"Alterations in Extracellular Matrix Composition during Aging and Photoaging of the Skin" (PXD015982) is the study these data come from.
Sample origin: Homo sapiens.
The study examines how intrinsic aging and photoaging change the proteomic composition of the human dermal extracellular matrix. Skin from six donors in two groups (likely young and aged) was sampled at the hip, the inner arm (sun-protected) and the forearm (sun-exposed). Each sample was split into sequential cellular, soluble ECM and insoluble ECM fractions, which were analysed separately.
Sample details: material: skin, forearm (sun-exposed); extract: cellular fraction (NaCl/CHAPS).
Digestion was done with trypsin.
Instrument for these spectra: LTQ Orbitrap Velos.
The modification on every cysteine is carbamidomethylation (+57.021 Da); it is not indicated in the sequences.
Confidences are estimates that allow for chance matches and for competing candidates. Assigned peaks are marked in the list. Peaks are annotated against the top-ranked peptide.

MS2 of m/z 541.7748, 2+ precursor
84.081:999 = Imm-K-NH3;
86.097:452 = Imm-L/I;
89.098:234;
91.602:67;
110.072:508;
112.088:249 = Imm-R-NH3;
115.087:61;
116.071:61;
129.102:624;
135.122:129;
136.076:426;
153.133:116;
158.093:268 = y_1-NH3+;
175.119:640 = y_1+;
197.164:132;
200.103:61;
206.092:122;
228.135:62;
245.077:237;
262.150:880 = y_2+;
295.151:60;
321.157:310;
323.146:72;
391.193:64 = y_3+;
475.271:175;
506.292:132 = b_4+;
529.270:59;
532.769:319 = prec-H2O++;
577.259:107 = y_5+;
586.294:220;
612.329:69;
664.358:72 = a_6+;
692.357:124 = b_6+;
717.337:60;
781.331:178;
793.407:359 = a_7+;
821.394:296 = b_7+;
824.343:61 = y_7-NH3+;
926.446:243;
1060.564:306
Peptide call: KLLEGEESR and a sodium ion in place of a proton (+21.982 Da), position not fixed by the fragments (0.90)
Precursor neutral mass: 1081.535 Da